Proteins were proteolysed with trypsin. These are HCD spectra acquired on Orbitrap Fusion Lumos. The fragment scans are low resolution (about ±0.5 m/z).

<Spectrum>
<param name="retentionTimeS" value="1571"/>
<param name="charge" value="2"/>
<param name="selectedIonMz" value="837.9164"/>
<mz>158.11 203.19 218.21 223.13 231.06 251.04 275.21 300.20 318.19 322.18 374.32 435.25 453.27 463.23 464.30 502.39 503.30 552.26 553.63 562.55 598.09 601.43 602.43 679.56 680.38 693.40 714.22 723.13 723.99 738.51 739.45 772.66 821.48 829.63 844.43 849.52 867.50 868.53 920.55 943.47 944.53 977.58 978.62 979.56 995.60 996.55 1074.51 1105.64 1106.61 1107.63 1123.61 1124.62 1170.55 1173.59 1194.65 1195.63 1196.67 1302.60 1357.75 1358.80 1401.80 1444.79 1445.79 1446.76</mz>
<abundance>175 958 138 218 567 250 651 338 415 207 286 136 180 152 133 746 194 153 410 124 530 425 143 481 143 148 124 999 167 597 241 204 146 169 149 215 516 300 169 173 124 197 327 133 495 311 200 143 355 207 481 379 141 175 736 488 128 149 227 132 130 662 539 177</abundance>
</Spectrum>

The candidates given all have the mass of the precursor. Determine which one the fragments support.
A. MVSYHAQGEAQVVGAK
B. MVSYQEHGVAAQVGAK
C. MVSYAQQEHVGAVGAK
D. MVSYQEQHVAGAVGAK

C, which is MVSYAQQEHVGAVGAK. Ion types: b and y; matched: 15 for A, 15 for B, 23 for C and 15 for D.

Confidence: 99%
Peak labels: [(203.19, "a2"), (218.21, "y2"), (231.06, "b2"), (275.21, "y3"), (300.20, "b3-H2O"), (318.19, "b3"), (374.32, "y4"), (453.27, "a4"), (463.23, "b4-H2O"), (502.39, "y6"), (503.30, "y6 M+1"), (552.26, "b5"), (562.55, "y11^2"), (598.09, "y12^2"), (601.43, "y7"), (602.43, "y7 M+1"), (679.56, "y13^2"), (680.38, "b6"), (723.13, "y14^2"), (738.51, "y8"), (739.45, "y8 M+1"), (772.66, "y15^2"), (849.52, "y9-H2O"), (867.50, "y9"), (868.53, "y9 M+1"), (977.58, "y10-H2O"), (995.60, "y10"), (996.55, "y10 M+1"), (1074.51, "b9"), (1105.64, "y11-H2O"), (1106.61, "y11-NH3"), (1107.63, "y11-NH3 M+1"), (1123.61, "y11"), (1124.62, "y11 M+1"), (1173.59, "b10"), (1194.65, "y12"), (1195.63, "y12 M+1"), (1357.75, "y13"), (1358.80, "y13 M+1"), (1444.79, "y14"), (1445.79, "y14 M+1")]